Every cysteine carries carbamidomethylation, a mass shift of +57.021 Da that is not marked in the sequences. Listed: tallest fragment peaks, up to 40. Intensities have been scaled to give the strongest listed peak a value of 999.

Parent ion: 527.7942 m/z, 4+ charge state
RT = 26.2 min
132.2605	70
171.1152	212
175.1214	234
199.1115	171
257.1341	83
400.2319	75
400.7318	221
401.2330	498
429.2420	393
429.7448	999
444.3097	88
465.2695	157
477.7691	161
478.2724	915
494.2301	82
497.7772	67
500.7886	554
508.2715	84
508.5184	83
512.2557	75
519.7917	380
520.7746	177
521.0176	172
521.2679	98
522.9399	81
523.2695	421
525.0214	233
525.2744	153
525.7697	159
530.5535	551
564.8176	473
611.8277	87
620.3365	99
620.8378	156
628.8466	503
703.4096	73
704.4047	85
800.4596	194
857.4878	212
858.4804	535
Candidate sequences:
* (+42.01)-QLEQLRGLAGAAERERLR [good, 90%]
Mods: acetylation on the N-terminus
Calculated monoisotopic mass: 2107.1610 Da
Intensity explained: 32%
Taxon: Homo sapiens
Residues the ladder does not order: Q1-L8, A9-G10, E13-E15, R16-L17
Explained peaks: 175.1214 (y1), 444.3097 (y3), 858.4804 (y6), 429.7448 (y6^2), 465.2695 (y7^2), 500.7886 (y8^2), 564.8176 (y10^2), 520.7746 (y9-NH3^2)

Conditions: Origin (species): Homo sapiens. Digestion enzyme: trypsin. Fragmentation mode: HCD.